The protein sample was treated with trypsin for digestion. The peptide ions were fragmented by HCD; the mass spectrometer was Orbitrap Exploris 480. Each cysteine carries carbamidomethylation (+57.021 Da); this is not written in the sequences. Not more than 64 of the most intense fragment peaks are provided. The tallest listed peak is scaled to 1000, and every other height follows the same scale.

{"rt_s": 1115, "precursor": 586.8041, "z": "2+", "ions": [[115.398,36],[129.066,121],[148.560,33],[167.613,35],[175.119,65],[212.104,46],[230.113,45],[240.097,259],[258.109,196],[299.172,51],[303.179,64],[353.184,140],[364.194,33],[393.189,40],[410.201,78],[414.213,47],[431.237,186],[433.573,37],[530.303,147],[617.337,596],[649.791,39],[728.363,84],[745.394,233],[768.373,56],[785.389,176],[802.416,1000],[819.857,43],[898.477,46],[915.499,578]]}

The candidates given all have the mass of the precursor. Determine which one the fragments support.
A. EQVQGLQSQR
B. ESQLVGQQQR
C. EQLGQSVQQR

Candidate C, EQLGQSVQQR.

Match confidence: 99%
Fragment matches: 802.42 (y7), 617.34 (y5), 915.50 (y8), 240.10 (b2-H2O), 745.39 (y6), 258.11 (b2), 431.24 (y3), 785.39 (y7-NH3), 530.30 (y4), 353.18 (b3-H2O), 728.36 (y6-NH3), 410.20 (b4-H2O), 175.12 (y1), 303.18 (y2), 299.17 (int(QLG)), 414.21 (y3-NH3), 898.48 (y8-NH3), 230.11 (a2), 364.19 (y6-H2O(2+))